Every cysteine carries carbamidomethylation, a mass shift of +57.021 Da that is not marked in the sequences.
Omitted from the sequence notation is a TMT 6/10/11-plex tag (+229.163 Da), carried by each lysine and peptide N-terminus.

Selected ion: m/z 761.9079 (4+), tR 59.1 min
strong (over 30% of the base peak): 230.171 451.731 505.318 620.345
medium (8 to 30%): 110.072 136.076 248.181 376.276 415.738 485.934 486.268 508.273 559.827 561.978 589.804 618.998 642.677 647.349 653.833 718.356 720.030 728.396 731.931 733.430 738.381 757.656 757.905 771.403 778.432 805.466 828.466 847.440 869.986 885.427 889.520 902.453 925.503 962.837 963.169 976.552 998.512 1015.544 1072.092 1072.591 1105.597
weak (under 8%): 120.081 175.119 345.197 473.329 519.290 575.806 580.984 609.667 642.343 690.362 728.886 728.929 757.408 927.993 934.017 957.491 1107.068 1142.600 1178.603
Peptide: TREGNDLYQEFKESGVIDEK, probability 99%
PTMs: only the fixed ones
Molecular formula: C125[13C]12H217N30[15N]3O44
Precursor error: -1.5 ppm
Matched intensity: 69%
From protein: ATP synthase subunit beta (atpD, Q31KS4)
Residues: 196-215
Residues the ladder does not order: T1-D6
Labelled peaks: [(451.731, "b(6)^2"), (230.171, "intact tag"), (505.318, "y(2)"), (620.345, "y(3)"), (733.430, "y(4)"), (376.276, "y(1)"), (136.076, "imm Y"), (902.453, "b(6)"), (1015.544, "b(7)"), (757.656, "parent-17^4"), (1072.591, "y(14)^2 M+1"), (508.273, "b(7)^2"), (885.427, "b(6)-17"), (718.356, "b(10)^2"), (976.552, "y(7)"), (869.986, "y(11)^2"), (653.833, "b(9)^2"), (889.520, "y(6)"), (805.466, "y(10)^2"), (771.403, "b(16)^3"), (589.804, "b(8)^2"), (738.381, "b(15)^3"), (1072.092, "y(14)^2"), (731.931, "y(9)^2"), (847.440, "b(18)^3"), (1105.597, "y(8)"), (925.503, "y(12)-17^2"), (757.905, "parent-17^4 M+1"), (998.512, "b(7)-17"), (647.349, "b(12)^3"), (690.362, "b(13)^3"), (934.017, "y(12)^2"), (757.408, "parent-18^4"), (1107.068, "b(15)^2"), (1178.603, "b(8)"), (120.081, "imm F")]

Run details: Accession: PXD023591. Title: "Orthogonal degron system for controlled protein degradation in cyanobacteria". The biological material was derived from Synechococcus elongatus PCC 7942 = FACHB-805. Experimental condition: strain: PCC 7942; method: TMT labelling, nanoLC-MS/MS Q Exactive HF-X, HCD DDA; mixed conditions: uninduced, 2 h induced, 4 h induced degron system (3 replicates each). Cleavage enzyme: trypsin.